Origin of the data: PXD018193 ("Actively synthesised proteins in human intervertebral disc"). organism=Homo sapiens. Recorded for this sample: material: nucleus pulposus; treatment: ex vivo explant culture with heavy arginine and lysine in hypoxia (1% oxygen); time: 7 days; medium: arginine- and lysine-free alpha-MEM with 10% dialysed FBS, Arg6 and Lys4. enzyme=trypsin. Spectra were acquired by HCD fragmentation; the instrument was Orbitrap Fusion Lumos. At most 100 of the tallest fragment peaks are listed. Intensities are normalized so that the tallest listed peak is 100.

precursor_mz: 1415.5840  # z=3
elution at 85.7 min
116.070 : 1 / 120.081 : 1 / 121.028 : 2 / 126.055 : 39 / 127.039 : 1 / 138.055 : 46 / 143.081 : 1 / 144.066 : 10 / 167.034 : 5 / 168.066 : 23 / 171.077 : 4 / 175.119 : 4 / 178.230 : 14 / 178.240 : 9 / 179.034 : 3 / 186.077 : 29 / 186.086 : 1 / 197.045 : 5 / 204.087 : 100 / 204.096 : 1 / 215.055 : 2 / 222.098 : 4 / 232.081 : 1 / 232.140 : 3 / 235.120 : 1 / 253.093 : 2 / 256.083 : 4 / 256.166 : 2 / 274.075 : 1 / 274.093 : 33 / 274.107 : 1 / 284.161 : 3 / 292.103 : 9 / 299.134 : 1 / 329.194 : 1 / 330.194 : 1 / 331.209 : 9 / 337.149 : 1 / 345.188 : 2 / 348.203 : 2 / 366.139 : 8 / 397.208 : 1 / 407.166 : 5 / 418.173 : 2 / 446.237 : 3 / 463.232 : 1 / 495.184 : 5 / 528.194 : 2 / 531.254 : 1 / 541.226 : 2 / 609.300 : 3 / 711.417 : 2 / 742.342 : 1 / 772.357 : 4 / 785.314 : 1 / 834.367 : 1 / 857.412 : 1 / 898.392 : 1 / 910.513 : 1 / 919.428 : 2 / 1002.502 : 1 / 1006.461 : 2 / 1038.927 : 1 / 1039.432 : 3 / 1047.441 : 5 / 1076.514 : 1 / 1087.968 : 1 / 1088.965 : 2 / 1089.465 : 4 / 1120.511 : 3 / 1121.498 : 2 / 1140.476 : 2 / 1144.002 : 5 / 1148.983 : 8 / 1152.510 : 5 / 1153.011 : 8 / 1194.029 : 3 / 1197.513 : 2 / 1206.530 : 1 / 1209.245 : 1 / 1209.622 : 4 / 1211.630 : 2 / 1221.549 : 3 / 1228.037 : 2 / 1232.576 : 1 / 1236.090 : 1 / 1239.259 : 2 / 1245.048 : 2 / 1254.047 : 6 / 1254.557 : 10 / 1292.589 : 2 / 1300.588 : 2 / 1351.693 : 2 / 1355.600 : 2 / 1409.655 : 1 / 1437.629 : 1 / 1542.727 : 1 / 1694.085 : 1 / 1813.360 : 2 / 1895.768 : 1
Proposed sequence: LPHDC[+57.0215]FQNATNSFYYDVGR plus an N-glycan near 1940 Da; its composition is open, taking the precursor as the M+1 isotope peak (very likely, 90%)
Fragment matches: 120.08: imm. F, 138.06: HexNAc fragment, 144.07: HexNAc fragment, 168.07: HexNAc-2H2O, 175.12: y1+, 186.08: HexNAc-H2O, 186.09: int NA, 204.09: HexNAc, 232.14: y2+, 235.12: int PH, 253.09: int HD, 330.19: b3-H2O+, 331.21: y3+, 348.20: b3+, 366.14: HexHexNAc, 446.24: y4+, 463.23: b4+, 528.19: Hex2HexNAc, 541.23: int YYDV, 609.30: y5+, 772.36: y6+, 898.39: b7+, 919.43: y7+, 1006.46: y8+, 1038.93: y17-NH3++, 1039.43: y17-NH3++ isotope, 1047.44: y17++, 1120.51: y9+, 1152.51: Y0++, 1153.01: Y0++ isotope, 1221.55: y10+, 1254.05: Y1++, 1254.56: Y1++ isotope, 1292.59: y11+, 1355.60: Y2++